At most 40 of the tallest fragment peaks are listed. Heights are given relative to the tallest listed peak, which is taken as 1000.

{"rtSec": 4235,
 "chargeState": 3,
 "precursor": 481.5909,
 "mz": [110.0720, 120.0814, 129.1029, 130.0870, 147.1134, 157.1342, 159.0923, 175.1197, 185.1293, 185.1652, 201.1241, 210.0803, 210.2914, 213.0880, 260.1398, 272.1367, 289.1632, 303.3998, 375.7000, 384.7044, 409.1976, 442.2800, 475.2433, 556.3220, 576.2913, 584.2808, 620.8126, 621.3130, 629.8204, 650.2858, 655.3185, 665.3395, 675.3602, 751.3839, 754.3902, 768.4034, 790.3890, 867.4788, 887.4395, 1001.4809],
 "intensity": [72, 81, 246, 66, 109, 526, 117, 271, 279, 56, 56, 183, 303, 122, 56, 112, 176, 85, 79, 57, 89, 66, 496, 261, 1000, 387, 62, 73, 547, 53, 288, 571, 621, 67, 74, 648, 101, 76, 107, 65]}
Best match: LATRNPDVTWNR
Confidence: firm
Mods: none
Monoisotopic mass: 1441.7426 Da
Bond coverage: 10 of 11
Fragment assignments: y1 (175.12), y2 (289.16), y3 (475.24), y4 (576.29), y5 (675.36), y6 (790.39), y7 (887.44), y8 (1001.48), y10²⁺ (629.82), y11²⁺ (665.34), b2 (185.13), b4 (442.28), b5 (556.32), b7 (768.40), b7²⁺ (384.70), b8 (867.48), y2-NH3 (272.14), y10-H2O²⁺ (620.81), y10-NH3²⁺ (621.31), b7-NH3 (751.38), b7-H2O²⁺ (375.70), a2 (157.13), int(VT) (201.12), int(PD) (213.09), immonium W (159.09)

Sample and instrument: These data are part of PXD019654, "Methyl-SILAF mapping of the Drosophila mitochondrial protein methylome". Organism(s): Drosophila melanogaster. The enzyme used for digestion was trypsin. The data were collected using HCD fragmentation.